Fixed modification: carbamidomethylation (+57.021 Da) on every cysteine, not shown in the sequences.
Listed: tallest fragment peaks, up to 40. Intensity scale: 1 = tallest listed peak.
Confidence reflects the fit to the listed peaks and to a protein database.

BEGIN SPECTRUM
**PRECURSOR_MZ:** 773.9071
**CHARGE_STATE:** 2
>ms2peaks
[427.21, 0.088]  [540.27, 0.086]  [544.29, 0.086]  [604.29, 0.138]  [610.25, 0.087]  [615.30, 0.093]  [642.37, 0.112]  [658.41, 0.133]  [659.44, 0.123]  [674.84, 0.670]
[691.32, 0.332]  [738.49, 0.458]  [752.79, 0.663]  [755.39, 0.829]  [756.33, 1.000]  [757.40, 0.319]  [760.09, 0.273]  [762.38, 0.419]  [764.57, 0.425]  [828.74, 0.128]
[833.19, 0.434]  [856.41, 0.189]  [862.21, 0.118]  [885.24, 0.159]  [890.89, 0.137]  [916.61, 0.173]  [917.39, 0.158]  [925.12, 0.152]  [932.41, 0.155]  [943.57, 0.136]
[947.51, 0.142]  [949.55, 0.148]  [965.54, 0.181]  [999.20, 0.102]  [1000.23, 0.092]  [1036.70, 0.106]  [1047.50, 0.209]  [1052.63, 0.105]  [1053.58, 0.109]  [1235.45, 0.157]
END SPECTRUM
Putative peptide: VVIGMDVAASEFFR(+6) (confident)
Formula: C64[13C]6H109N17O20S; Mass error: +2.6 ppm; Intensity explained: 30%; Bond coverage: 7 of 13; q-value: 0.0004; Source protein: Alpha-enolase (ENO1, P06733); Protein positions: 240-253; Order taken from the database: G4-M5, V7-A8, E11-R14
Labelled peaks: [(604.29, "y4"), (615.30, "b6"), (674.84, "y12++"), (691.32, "y5"), (762.38, "y6"), (764.57, "prec-H2O++"), (856.41, "b9"), (932.41, "y8"), (943.57, "b10"), (1047.50, "y9"), (1235.45, "y11")]

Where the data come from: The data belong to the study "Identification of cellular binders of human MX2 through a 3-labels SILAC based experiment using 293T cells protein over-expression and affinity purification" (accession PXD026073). Source species: Homo sapiens. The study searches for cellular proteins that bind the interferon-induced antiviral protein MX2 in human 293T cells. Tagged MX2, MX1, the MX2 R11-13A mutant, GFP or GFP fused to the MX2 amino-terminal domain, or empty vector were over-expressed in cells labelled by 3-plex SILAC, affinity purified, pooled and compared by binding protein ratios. Conditions of this sample: strain: 293T; material: cell lysate; extract: streptavidin affinity purification. Protein cleavage by trypsin. Spectra from LTQ Orbitrap Velos. Fragment tolerance: 0.5 m/z.